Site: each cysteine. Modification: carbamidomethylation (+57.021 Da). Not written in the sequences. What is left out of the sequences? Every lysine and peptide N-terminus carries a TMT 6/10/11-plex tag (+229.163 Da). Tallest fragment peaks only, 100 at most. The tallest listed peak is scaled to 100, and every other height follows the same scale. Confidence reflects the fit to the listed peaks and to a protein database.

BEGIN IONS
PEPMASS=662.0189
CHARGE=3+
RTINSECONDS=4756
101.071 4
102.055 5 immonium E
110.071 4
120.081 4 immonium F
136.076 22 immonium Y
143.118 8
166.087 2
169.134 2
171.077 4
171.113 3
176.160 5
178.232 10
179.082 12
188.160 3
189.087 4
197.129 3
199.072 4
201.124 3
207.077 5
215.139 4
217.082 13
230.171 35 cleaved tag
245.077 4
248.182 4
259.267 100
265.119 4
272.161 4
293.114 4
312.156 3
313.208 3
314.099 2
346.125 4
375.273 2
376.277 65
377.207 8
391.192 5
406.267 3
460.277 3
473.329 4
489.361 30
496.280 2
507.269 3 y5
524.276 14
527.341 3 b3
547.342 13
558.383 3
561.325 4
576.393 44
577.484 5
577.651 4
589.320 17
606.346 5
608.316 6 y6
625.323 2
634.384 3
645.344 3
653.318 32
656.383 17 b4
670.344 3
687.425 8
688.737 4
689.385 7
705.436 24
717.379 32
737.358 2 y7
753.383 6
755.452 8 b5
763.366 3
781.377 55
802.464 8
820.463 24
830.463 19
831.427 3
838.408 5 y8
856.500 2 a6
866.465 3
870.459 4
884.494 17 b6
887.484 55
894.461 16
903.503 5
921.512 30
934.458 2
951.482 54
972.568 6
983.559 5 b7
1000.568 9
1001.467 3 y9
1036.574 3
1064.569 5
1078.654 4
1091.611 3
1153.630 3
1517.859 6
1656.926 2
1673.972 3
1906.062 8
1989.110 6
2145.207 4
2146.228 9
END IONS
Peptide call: PTVEVEVYTETGAFGR, probability 90%
Modifications: only the fixed ones; Formula: C86[13C]4H139N20[15N]O29; Backbone bonds with an ion: 9 of 15; Source protein: Enolase (eno, P37869); Protein positions: 19-34; Protein's organism: Bacillus subtilis; Precursor neutral mass: 1983.035 Da; Specificity: one end was not made by the enzyme; Residues the ladder does not order: P1-V3, G12-R16

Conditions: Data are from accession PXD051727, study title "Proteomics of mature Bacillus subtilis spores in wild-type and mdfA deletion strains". The sample under study is from Bacillus subtilis PY79. Sample conditions: strain: PY79; material: mature spores; extract: high pH reversed-phase peptide fraction; fraction: 3. Protein cleavage by trypsin. Spectrometer: Orbitrap Fusion.